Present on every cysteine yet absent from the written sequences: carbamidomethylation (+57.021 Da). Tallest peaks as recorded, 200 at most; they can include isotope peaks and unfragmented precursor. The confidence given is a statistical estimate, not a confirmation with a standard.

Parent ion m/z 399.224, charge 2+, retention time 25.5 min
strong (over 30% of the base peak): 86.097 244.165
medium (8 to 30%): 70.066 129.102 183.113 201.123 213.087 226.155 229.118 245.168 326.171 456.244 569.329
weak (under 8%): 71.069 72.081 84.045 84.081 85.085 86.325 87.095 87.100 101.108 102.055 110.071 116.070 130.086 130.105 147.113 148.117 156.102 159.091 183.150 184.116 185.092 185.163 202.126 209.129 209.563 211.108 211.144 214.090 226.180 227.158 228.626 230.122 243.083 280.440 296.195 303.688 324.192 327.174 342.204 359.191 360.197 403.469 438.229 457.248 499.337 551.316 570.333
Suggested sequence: EVLPDPK
Posterior probability: 99%
Elemental formula: C36H60N8O12
Bond coverage: 5 of 6
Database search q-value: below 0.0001
Order taken from the database: E1-V2
Marked peaks: y2 = 244.17, L/I immonium = 86.10, y4 = 456.24, a2 = 201.12, internal PD = 213.09, b2 = 229.12, P immonium = 70.07, y2+i = 245.17, y2-H2O = 226.16, y1-H2O = 129.10, y5 = 569.33, internal LPD = 326.17, y1 = 147.11, y4+i = 457.25, b2-H2O = 211.11, V immonium = 72.08, K-NH3 immonium = 84.08, y5+i = 570.33, L/I immonium+i = 87.10, y3 = 359.19, y4(2+) = 228.63, a1 = 102.06, a2+i = 202.13, K immonium = 101.11, E-H2O immonium = 84.05, internal LPD+i = 327.17, b2+i = 230.12, internal PD+i = 214.09, b3-H2O = 324.19, b3 = 342.20, y1-NH3 = 130.09, y5-H2O = 551.32, y2-H2O+i = 227.16, internal LP-CO = 183.15, internal PD-CO = 185.09, y3+i = 360.20, y1-H2O+i = 130.11, y4-H2O = 438.23, internal LP = 211.14, y1+i = 148.12, K-NH3 immonium+i = 85.09, P immonium+i = 71.07

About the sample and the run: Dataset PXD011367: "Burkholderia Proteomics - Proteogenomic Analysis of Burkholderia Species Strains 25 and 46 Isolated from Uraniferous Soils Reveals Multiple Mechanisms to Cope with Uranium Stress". The sample was obtained from Burkholderia sp. H5.7(2011). Cleavage enzyme: trypsin. For these measurements the instrument was Q Exactive.